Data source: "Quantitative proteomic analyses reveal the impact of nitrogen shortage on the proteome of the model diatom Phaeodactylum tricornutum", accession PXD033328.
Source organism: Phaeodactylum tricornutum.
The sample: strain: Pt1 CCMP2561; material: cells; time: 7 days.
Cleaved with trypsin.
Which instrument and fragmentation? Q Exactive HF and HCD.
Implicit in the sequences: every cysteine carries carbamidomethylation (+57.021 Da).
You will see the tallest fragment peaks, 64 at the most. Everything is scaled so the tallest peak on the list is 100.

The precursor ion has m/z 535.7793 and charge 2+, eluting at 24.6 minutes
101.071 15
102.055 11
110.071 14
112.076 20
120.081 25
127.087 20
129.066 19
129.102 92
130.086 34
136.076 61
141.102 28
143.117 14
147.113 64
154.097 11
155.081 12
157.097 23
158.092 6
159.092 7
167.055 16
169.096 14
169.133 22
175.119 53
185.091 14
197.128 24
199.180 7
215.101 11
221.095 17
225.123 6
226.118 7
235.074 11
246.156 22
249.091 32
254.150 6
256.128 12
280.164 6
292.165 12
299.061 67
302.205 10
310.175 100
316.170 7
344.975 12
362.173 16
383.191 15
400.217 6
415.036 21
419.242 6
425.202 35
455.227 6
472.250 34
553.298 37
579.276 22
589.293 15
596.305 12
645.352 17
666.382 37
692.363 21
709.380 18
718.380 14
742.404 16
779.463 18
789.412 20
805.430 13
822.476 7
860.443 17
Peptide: M[Oxidation]TIIK[Carbamyl]DYK
Match confidence: 85%
Modified residues: oxidation on M1 and carbamylation on K5; Theoretical neutral mass: 1069.5478 Da; Mass error: -3.5 ppm; Matched intensity: 41%; Backbone bonds with an ion: 6 of 7; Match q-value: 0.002; Organism: Phaeodactylum tricornutum
Fragment ions: y_1-H2O (129.102) | y_1-NH3 (130.086) | Imm-Y (136.076) | y_1 (147.113) | b_2-CH4SO (185.091) | a_2 (221.095) | b_2 (249.091) | y_2-H2O (292.165) | y_2 (310.175) | b_3 (362.173) | internal IK[Carbamyl]D (400.217) | y_3 (425.202) | y_4-NH3 (579.276) | y_4 (596.305) | y_5-NH3 (692.363) | y_5 (709.380) | y_6 (822.476)